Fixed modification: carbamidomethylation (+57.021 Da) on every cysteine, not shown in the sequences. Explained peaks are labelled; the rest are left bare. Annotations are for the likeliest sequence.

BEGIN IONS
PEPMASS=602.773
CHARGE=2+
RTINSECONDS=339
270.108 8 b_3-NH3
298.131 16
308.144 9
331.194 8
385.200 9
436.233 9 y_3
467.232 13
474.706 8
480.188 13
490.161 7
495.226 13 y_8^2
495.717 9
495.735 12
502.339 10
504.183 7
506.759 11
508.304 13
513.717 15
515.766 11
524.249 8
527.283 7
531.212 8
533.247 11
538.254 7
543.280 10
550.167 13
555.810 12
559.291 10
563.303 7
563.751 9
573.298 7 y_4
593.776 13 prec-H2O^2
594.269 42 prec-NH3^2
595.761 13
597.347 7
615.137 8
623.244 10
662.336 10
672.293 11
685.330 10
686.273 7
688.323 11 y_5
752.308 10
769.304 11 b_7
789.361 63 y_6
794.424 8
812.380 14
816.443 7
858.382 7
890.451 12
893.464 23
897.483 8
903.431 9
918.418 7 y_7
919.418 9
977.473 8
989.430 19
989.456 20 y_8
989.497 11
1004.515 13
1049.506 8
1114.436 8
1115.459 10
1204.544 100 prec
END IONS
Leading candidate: TNAETDHFNR
Chance of being right: 99%
Monoisotopic mass: 1203.5269 Da
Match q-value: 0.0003
Order taken from the database: T1-N2, F8-R10

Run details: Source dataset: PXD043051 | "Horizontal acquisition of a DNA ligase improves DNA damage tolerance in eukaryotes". Sample organism: Adineta vaga. Digestion: trypsin. Instrument = timsTOF Pro.